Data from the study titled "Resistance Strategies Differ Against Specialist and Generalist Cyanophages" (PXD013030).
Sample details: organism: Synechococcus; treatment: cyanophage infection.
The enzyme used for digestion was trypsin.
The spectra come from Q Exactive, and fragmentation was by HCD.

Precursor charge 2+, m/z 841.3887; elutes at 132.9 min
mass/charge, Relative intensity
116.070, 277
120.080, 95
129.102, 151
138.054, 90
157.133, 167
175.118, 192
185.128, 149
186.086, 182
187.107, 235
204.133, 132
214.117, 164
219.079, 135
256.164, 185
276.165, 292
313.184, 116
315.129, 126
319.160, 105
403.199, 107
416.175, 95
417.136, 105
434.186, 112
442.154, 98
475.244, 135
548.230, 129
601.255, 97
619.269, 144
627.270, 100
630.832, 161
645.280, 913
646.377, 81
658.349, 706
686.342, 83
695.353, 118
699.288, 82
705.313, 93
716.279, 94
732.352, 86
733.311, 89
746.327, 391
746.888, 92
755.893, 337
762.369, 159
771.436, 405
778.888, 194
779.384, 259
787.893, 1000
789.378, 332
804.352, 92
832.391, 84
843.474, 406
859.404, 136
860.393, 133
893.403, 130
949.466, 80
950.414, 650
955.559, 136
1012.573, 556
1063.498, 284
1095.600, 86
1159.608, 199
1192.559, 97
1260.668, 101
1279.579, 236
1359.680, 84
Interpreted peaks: 204.133 y2; 319.160 y3; 434.186 y4; 548.230 y5; 645.280 y6; 746.327 y7; 893.403 y8; 950.414 y9; 1063.498 y10; 1279.579 y12; 185.128 b2; 256.164 b3; 403.199 b4; 619.269 b6; 732.352 b7; 789.378 b8; 129.102 y1-H2O; 187.107 y2-NH3; 416.175 y4-H2O; 627.270 y6-H2O; 601.255 b6-H2O; 157.133 a2; 832.391 precursor-H2O²⁺; 442.154 int(PNN[Deamidated]D); 120.080 imm F
Call: AIAM[Oxidation]SELGFTPNN[Deamidated]DGK
Estimated confidence: probable
Other contenders: AIAM[Oxidation]SELGFTPN[Deamidated]NDGK (unlikely)
The doubt is over which residue is modified.
PTMs: oxidation on M4 and deamidation on N13 | Molecular formula: C71H112N18O27S | Calculated monoisotopic mass: 1680.7665 Da | Share of listed intensity explained: 40% | Order not shown by the fragments: A1-I2, S5-E6, G15-K16